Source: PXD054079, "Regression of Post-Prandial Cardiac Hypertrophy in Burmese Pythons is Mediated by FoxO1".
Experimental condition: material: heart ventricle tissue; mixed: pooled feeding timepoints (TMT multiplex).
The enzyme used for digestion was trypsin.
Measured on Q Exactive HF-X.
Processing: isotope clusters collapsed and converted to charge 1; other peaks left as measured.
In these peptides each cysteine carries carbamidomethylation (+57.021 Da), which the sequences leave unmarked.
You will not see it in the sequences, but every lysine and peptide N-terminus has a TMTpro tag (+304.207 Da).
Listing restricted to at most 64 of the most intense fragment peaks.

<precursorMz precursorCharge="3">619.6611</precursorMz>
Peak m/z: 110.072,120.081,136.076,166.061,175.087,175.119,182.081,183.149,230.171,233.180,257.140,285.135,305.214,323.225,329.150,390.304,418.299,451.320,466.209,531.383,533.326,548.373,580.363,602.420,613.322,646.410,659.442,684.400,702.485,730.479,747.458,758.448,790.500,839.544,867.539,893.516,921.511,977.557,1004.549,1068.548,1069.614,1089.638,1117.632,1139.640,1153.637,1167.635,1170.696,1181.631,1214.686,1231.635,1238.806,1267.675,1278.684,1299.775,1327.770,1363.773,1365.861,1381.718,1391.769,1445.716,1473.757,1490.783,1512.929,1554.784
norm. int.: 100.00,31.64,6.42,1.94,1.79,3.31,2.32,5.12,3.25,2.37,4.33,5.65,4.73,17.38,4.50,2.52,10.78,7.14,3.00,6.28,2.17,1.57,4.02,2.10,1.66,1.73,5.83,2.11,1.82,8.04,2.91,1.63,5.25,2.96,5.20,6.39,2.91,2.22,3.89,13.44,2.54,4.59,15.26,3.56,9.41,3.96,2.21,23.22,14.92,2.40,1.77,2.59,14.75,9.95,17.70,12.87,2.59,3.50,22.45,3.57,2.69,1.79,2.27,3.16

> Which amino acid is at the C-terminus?
Y (tyrosine).

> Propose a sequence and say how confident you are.
ARPEYM[+15.9949]LPIHFY 99%

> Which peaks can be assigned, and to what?
y1	182.081
y2	329.150
y3	466.209
b4	758.448
b5	921.511
b6	1068.548
b7	1181.631
b8	1278.684
b9	1391.769
b6-CH4SO	1004.549
b7-CH4SO	1117.632
b8-CH4SO	1214.686
b9-CH4SO	1327.770
a5	893.516
a7	1153.637
a9	1363.773
HF-CO internal	257.140
HF internal	285.135
immonium H	110.072
immonium F	120.081
immonium Y	136.076
intact tag	305.214

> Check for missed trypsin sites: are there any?
No missed cleavages.